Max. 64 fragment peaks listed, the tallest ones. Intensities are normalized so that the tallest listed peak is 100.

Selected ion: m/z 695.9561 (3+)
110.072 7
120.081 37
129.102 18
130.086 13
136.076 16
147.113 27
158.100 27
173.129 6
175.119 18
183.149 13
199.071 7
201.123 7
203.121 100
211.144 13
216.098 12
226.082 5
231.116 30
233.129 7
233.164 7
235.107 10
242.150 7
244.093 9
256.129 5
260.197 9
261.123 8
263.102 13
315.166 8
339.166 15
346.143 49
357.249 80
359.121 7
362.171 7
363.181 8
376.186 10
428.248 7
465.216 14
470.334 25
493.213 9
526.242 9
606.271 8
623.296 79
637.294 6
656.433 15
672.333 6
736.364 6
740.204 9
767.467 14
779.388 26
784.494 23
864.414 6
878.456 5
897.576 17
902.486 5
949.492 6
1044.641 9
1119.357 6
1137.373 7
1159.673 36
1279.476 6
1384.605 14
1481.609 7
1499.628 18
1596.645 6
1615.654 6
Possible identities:
1. NEDIDDYFSAVGVPYMGR and a calcium ion in place of two protons (+37.947 Da), position not fixed by the fragments (0.90)
Observed mass: 2084.846 Da
Ions assigned: immonium F at 120.081, immonium Y at 136.076, y1 at 175.119, a2 at 216.098, b2-H2O at 226.082, b2 at 244.093, internal SAVG at 315.166, b3 at 359.121, y3 at 363.181, y4 at 526.242, y5-NH3 at 606.271, y5 at 623.296, b6 at 740.204, y7 at 779.388, y8 at 878.456, y9 at 949.492, b9-H2O at 1119.357, b9 at 1137.373, y13-H2O at 1481.609, y13 at 1499.628, y14-H2O at 1596.645

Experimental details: Species in the dataset: Spodoptera frugiperda and Trichoplusia ni. Experimental condition: strain: Sf21; material: cells; extract: tryptic peptides, high pH reversed-phase prefractionated; method: MaxQuant Andromeda peak list, HCD FTMS. Digested with trypsin. Peaks come from MaxQuant's processed lists, in which most multiply charged fragments are given as 1+.